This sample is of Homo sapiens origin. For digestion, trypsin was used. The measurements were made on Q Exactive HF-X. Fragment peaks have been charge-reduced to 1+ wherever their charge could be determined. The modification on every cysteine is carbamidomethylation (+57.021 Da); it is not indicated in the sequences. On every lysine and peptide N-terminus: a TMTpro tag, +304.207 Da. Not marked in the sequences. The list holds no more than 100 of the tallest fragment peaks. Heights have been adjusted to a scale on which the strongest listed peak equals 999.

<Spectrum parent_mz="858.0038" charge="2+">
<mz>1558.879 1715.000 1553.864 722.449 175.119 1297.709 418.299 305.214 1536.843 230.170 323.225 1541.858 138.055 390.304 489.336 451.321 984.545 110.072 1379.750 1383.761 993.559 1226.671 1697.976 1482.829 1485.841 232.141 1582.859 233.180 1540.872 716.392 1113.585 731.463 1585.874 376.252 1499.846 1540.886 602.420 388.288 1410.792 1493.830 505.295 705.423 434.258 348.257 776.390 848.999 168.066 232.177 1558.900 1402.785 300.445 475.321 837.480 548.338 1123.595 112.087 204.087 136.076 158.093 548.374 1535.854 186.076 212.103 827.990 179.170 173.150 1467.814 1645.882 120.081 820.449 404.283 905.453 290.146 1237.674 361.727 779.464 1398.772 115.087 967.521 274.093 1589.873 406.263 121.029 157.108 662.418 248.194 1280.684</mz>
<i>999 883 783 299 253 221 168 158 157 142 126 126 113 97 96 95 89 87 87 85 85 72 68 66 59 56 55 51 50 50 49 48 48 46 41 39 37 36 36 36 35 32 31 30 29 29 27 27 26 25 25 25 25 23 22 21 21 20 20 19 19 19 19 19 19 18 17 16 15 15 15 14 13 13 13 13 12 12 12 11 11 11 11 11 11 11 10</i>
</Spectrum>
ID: IALEFDKDR
Confidence in the match: firm
Chemical formula: C65[13C]14H129N15[15N]4O22 | Monoisotopic mass: 1713.9911 Da | Precursor mass error: +1.2 ppm | Protein: Serine beta-lactamase-like protein LACTB, mitochondrial (LACTB, P83111) | Residues: 537-545 | Precursor neutral mass: 1713.993 Da | Order not shown by the fragments: none
Labelled peaks: 1715.00 = parent, 722.45 = y(3), 175.12 = y(1), 1297.71 = y(8), 418.30 = b(1), 305.21 = tag ion, 390.30 = a(1), 489.34 = b(2), 984.55 = y(5), 993.56 = b(6), 1226.67 = y(7), 1113.59 = y(6), 731.46 = b(4), 1540.89 = b(8), 602.42 = b(3), 705.42 = y(3)-NH3, 849.00 = parent-H2O(2+), 837.48 = y(4), 112.09 = imm(R-NH3), 158.09 = y(1)-NH3, 120.08 = imm(F), 820.45 = y(4)-NH3, 290.15 = y(2), 967.52 = y(5)-NH3, 157.11 = y(1)-H2O, 1280.68 = y(8)-NH3